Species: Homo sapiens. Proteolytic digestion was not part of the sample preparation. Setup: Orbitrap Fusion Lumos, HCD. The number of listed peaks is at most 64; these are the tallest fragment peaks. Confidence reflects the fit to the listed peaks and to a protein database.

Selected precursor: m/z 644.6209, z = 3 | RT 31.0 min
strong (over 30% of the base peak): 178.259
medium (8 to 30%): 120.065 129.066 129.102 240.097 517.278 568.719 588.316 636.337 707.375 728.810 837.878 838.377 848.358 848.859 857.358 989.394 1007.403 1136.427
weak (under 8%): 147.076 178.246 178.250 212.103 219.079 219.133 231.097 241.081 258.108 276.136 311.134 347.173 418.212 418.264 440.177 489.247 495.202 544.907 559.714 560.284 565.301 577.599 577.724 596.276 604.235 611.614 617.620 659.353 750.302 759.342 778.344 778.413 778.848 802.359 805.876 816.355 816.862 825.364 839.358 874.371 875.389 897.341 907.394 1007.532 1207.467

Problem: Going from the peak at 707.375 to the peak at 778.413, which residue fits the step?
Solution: Observed difference: 71.038. Matching residue: alanine (A). Residue mass: 71.037.

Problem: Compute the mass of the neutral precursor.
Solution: First m/z − 1.00728, then × 3: 1930.841 Da.

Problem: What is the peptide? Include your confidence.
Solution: EQAERYDDM(+15.99)ASAMKAVT [99%]

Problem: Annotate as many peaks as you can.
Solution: 120.07 is y1 | 219.13 is y2 | 418.26 is y4 | 707.38 is y7 | 778.41 is y8 | 802.36 is y14^2+ | 837.88 is y15^2+ | 258.11 is b2 | 1007.40 is b8 | 577.72 is b9^2+ | 857.36 is b15^2+ | 805.88 is y15-CH4SO^2+ | 240.10 is b2-H2O | 241.08 is b2-NH3 | 311.13 is b3-H2O | 440.18 is b4-H2O | 596.28 is b5-H2O | 759.34 is b6-H2O | 874.37 is b7-H2O | 989.39 is b8-H2O | 495.20 is b8-H2O^2+ | 1136.43 is b9-H2O | 568.72 is b9-H2O^2+ | 1207.47 is b10-H2O | 604.24 is b10-H2O^2+ | 848.36 is b15-H2O^2+ | 848.86 is b15-NH3^2+ | 219.08 is int M(+15.99)A | 418.21 is int SAMK | 838.38 is y15^2+ isotope